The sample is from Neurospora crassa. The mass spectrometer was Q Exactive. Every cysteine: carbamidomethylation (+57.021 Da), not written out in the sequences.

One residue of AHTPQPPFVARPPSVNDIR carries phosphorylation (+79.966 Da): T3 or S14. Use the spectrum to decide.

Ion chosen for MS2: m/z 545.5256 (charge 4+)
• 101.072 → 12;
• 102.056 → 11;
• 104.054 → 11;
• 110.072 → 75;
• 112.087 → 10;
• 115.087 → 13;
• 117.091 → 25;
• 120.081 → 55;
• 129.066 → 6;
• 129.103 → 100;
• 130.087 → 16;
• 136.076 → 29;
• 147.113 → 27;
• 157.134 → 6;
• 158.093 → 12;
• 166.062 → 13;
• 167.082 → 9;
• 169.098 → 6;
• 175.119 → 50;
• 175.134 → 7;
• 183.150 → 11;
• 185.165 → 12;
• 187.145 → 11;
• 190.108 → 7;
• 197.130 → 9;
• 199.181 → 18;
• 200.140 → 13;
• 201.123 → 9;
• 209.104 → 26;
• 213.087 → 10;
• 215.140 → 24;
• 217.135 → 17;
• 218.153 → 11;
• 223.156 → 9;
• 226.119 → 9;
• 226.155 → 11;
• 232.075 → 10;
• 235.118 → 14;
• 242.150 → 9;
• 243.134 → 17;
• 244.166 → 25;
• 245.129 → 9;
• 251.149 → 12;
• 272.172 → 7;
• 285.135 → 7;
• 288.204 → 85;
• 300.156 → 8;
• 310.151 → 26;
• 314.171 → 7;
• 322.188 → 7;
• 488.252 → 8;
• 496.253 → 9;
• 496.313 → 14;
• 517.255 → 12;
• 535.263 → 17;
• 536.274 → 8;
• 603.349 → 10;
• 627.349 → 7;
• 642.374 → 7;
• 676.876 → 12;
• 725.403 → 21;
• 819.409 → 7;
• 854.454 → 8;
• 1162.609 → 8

The ions b3 at 310.151, b9²⁺ at 488.252 and b5 at 535.263 fit S14 and not T3. The modification is assigned to S14: AHTPQPPFVARPPS[Phospho]VNDIR.

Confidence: 99%
Fragment assignments:
| m/z | ion |
|---|---|
| 101.072 | imm. Q |
| 110.072 | imm. H |
| 112.087 | imm. R-NH3 |
| 120.081 | imm. F |
| 158.093 | y1-NH3 |
| 175.119 | y1 |
| 209.104 | b2 |
| 288.204 | y2 |
| 310.151 | b3 |
| 488.252 | b9²⁺ |
| 535.263 | b5 |
| 536.274 | b5 13C |
| 676.876 | y12-H3PO4²⁺ |
| 725.403 | y13-H3PO4²⁺ |